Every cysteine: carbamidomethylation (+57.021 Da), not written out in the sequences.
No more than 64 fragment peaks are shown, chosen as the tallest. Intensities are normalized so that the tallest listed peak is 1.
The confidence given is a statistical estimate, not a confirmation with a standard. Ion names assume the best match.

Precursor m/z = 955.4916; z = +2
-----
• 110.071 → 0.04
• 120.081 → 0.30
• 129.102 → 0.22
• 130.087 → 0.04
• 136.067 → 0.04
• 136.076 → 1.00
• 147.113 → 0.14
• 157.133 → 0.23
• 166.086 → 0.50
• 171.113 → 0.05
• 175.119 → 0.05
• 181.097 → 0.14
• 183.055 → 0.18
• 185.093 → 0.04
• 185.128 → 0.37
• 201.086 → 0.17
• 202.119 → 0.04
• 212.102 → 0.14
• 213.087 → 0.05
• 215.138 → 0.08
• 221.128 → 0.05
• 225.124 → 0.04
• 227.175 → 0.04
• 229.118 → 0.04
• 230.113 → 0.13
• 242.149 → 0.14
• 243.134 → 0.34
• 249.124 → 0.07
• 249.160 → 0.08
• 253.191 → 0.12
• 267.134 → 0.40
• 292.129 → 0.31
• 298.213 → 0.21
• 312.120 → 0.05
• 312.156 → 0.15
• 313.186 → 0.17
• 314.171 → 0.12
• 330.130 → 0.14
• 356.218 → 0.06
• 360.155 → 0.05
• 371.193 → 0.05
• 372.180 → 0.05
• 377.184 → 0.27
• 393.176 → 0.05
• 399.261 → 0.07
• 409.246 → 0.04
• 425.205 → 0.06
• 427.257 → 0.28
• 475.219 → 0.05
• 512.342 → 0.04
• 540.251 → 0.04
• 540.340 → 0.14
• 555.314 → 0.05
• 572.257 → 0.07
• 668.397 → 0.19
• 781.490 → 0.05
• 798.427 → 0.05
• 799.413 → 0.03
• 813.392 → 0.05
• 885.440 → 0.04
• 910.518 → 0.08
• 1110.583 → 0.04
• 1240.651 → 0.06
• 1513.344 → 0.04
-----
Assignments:
* 166.086 = y1+ +F
* 267.134 = y2+ +T
* 185.128 = b2+ +AL
* 298.213 = b3+ +L
* 427.257 = b4+ +E
* 540.340 = b5+ +L
* 668.397 = b6+ +Q
* 781.490 = b7+ +L
* 910.518 = b8+ +E
* 249.124 = y2-H2O+
* 377.184 = y3-H2O+
* 540.251 = y4-H2O+
* 409.246 = b4-H2O+
* 157.133 = a2+
* 399.261 = a4+
* 512.342 = a5+
* 201.086 = int(EA)
* 202.119 = int(QT-CO)
* 212.102 = int(QT-H2O)
* 215.138 = int(LE-CO)
* 225.124 = int(LE-H2O)
* 227.175 = int(LL)
* 230.113 = int(QT)
* 242.149 = int(LQ)
* 243.134 = int(LE)
* 292.129 = int(YQ)
* 312.120 = int(EAE-H2O)
* 314.171 = int(LEA)
* 330.130 = int(EAE)
* 356.218 = int(LLE)
* 371.193 = int(ELQ)
* 393.176 = int(YQT)
* 120.081 = immonium F
* 136.076 = immonium Y
Ranked matches:
1. ALLELQLEAEELYQTF [99%]
Mods: none; Elemental formula: C88H136N18O29; Calculated monoisotopic mass: 1908.9721 Da; Error: -1.8 ppm; Share of listed intensity explained: 74%; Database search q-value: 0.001; Observed mass: 1908.969 Da; Stretches of unproven order: A1-L2, A9-Q14

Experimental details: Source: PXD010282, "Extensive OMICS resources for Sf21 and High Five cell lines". Species in the dataset: Spodoptera frugiperda and Trichoplusia ni. Sample details: strain: Sf21; material: cells; extract: tryptic peptides, high pH reversed-phase prefractionated; method: MaxQuant Andromeda peak list, HCD FTMS. Cleavage enzyme: trypsin. Processing: isotope clusters collapsed and converted to charge 1; other peaks left as measured.